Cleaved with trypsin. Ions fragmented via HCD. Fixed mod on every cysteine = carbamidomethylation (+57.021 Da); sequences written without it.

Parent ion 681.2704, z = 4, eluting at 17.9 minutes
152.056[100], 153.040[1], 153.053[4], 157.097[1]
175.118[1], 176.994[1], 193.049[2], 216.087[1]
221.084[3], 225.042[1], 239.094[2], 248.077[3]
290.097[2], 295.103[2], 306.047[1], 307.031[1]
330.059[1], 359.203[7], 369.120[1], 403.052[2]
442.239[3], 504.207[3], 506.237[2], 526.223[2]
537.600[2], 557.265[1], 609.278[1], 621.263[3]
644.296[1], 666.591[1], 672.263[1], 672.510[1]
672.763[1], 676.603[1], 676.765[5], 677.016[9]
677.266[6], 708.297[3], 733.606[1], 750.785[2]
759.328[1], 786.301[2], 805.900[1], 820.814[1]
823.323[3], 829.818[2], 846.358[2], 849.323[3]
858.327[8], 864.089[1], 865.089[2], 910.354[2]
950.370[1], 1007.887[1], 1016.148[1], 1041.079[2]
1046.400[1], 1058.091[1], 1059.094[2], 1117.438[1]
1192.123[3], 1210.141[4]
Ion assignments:
- 175.118: y1
- 359.203: y3
- 506.237: y4
- 621.263: y5
- 708.297: y6
- 823.323: y7
- 910.354: y8
- 504.207: y9^2
- 290.097: b3
- 526.223: b5
- 1046.400: b11
- 1117.438: b12
- 750.785: b15^2
- 786.301: b16^2
- 829.818: b17^2
- 858.327: b18^2
- 950.370: b20^2
- 1007.887: b21^2
- 672.263: b21^3
- 442.239: y4-CH4SO
- 557.265: y5-CH4SO
- 644.296: y6-CH4SO
- 759.328: y7-CH4SO
- 846.358: y8-CH4SO
- 820.814: b17-H2O^2
- 849.323: b18-H2O^2
- 676.765: p-H2O^4
- 677.016: p-NH3^4
- 677.266: p-NH3^4 13C
ID: SSDVHSSGSSDAHMDASGPSDSDM[+15.9949]PSR
Certainty: confident
Modifications: oxidation on M24
Molecular formula: C103H160N34O49S2
Calculated monoisotopic mass: 2721.0515 Da
Error: +0.4 ppm
Backbone bonds with an ion: 15 of 26
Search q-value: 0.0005
Stretches of unproven order: S1-D3, V4-H5, S6-D11, H13-D15, P25-S26